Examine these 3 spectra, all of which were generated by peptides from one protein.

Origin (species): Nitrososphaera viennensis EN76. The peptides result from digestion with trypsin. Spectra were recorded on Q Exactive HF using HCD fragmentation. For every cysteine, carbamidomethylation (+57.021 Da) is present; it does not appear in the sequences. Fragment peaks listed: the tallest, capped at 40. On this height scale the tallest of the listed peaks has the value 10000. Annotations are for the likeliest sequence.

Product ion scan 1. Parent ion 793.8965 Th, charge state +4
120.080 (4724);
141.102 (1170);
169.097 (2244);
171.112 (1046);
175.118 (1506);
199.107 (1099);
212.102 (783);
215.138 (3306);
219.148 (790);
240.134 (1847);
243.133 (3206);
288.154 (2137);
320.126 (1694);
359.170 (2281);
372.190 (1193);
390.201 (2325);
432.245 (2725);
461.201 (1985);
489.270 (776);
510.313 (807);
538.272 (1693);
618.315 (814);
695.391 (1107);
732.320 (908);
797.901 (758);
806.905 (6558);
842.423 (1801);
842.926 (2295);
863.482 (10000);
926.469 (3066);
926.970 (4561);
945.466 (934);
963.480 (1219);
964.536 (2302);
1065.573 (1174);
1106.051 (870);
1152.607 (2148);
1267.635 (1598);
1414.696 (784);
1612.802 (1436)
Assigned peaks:
y1 175.118
y4 510.313
y6 695.391
y8 863.482
y8^2 432.245
y9 964.536
y10 1065.573
y11 1152.607
y12 1267.635
y13 1414.696
y15 1612.802
y15^2 806.905
y15^3 538.272
y16^2 842.423
y18^2 926.469
b2 243.133
b3 390.201
b4 489.270
b9 963.480
y15-18^2 797.901
b3-18 372.190
b9-18 945.466
a2 215.138
int. PA-28 141.102
int. PA 169.097
int. PT-28 171.112
int. PT 199.107
int. NP 212.102
int. PAA 240.134
int. PFN 359.170
int. PTFD 461.201
Imm-F 120.080
y16^2 13C 842.926
y18^2 13C 926.970
Matches:
#1 ELFVTTANSPFNPAAPTFDSTTPANAHVVR - 99%

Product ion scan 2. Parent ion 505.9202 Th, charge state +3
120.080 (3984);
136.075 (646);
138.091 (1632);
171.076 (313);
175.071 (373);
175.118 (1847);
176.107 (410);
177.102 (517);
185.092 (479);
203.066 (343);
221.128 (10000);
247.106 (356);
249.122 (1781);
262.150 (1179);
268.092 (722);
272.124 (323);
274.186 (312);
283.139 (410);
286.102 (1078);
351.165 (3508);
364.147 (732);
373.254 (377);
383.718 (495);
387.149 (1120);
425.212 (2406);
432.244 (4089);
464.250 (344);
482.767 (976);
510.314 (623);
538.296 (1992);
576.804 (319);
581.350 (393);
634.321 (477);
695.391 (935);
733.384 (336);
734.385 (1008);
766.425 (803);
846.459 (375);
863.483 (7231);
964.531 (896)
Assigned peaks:
y1 175.118
y2 274.186
y3 373.254
y4 510.314
y5 581.350
y6 695.391
y7 766.425
y7^2 383.718
y8 863.483
y8^2 432.244
y9 964.531
y9^2 482.767
y11^2 576.804
y12^2 634.321
b2 249.122
b3 364.147
y8-17 846.459
a2 221.128
int. DS-28 175.071
int. DS 203.066
int. PAN 283.139
Imm-F 120.080
Matches:
#1 TFDSTTPANAHVVR - 99%

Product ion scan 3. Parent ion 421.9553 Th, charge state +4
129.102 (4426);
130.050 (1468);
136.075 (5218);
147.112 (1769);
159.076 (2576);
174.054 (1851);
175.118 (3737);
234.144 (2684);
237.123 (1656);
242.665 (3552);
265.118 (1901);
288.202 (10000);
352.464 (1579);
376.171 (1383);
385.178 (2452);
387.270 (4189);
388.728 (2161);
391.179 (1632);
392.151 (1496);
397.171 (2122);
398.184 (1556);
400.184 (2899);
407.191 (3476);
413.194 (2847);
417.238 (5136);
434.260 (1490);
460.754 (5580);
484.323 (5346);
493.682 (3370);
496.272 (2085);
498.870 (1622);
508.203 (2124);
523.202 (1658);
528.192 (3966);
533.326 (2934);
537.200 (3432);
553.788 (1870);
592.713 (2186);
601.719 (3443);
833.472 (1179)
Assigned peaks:
y1 147.112
y2 234.144
y4 434.260
y5 533.326
y7^2 388.728
y8 833.472
y8^2 417.238
y9^2 460.754
y10^2 496.272
y11^2 553.788
b2 265.118
b4 508.203
y1-18 129.102
a2 237.123
Imm-Y 136.075
Matches:
#1 YTDQADASGN[Deamidated]KVTVSK - 98%

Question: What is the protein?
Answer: Uncharacterized protein (NVIE_016740, A0A060HS03).

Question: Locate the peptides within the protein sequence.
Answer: ELFVTTANSPFNPAAPTFDSTTPANAHVVR (111-140), TFDSTTPANAHVVR (127-140), YTDQADASGNKVTVSK (942-957).

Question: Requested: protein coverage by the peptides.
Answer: Out of 1202 residues, 46; that is 4%.